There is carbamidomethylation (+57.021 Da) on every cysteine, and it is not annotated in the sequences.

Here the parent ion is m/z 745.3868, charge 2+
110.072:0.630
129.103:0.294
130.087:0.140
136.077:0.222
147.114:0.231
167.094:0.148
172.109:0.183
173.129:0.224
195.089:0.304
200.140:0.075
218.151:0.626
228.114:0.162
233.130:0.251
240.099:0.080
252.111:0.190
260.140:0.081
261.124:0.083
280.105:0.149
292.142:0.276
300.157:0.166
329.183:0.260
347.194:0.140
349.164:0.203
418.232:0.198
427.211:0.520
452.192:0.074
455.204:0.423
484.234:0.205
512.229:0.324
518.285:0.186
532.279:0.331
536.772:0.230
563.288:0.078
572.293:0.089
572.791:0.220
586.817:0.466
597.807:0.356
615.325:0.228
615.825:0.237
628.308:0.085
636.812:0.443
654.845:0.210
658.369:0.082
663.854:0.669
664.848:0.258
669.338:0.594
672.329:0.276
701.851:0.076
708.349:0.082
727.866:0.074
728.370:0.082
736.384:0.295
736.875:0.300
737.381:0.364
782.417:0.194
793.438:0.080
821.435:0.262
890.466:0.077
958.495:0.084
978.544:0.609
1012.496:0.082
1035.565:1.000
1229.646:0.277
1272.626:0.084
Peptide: YPGHGPVIHNAEAK
Match probability: 99%
PTMs: none
Molecular formula: C67H100N20O19
Bond coverage: 12 of 13
Source protein: Endoribonuclease LACTB2 (LACTB2, Q53H82)
Measured neutral mass: 1488.759 Da
Ions assigned: H immonium = 110.072, y1-H2O = 129.103, y1-NH3 = 130.087, Y immonium = 136.077, y1 = 147.114, internal-GH-CO = 167.094, internal-GH = 195.089, y2-H2O = 200.140, y2 = 218.151, a2 = 233.130, internal-HN = 252.111, b2 = 261.124, internal-PGH = 292.142, y3-H2O = 329.183, y3 = 347.194, internal-PGHG = 349.164, y4 = 418.232, a4 = 427.211, internal-HNAE = 452.192, b4 = 455.204, a5 = 484.234, b5 = 512.229, y10^2 = 518.285, y5 = 532.279, b10^2 = 536.772, b11-H2O^2 = 563.288, b11^2 = 572.293, y11^2 = 586.817, y12^2 = 615.325, y12^2 13C = 615.825, b12-NH3^2 = 628.308, b12^2 = 636.812, y13-H2O^2 = 654.845, y13^2 = 663.854, y6 = 669.338, b13^2 = 672.329, b7 = 708.349, precursor-H2O^2 = 736.384, precursor-NH3^2 = 736.875, precursor-NH3^2 13C = 737.381, y7 = 782.417, a8 = 793.438, b8 = 821.435, b9 = 958.495, y9 = 978.544, y10 = 1035.565, y12 = 1229.646, b12 = 1272.626

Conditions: organism=Homo sapiens. Frag. method: HCD.